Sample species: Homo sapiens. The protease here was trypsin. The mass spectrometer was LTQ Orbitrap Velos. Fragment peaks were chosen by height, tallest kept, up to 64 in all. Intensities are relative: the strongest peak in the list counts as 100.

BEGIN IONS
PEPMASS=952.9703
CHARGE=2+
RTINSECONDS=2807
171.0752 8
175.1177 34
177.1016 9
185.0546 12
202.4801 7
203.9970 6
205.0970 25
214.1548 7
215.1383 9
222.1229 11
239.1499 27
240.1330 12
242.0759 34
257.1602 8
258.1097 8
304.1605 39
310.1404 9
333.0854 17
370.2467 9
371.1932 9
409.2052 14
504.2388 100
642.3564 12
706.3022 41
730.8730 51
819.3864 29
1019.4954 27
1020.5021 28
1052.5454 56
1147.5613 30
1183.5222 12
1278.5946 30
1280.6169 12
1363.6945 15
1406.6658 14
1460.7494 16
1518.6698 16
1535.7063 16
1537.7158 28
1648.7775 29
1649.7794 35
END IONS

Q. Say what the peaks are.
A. y1 +R = 175.1177; y2 +E = 304.1605; y4 +AE = 504.2388; y6 +SD = 706.3022; y7 +I = 819.3864; y9 +SL = 1019.4954; y10 +Q = 1147.5613; y11 +M = 1278.5946; y12 +Q = 1406.6658; y13 +E = 1535.7063; y14 +I = 1648.7775; b2 +KQ = 257.1602; b3 +I = 370.2467; y13-NH3 = 1518.6698; b2-H2O = 239.1499; b2-NH3 = 240.1330; int EQ = 258.1097; int QIE = 371.1932; y9+i = 1020.5021; y14+i = 1649.7794

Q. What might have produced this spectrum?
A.
- KQIEQMQSLISDAEER, probability 0.99

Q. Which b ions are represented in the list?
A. b2 and b3.

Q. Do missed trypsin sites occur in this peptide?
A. Missed cleavage count: 1; located after K1.

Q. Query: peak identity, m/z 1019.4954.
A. That peak, m/z 1019.4954, is y9: the last 9 residues (SLISDAEER), charge 1+.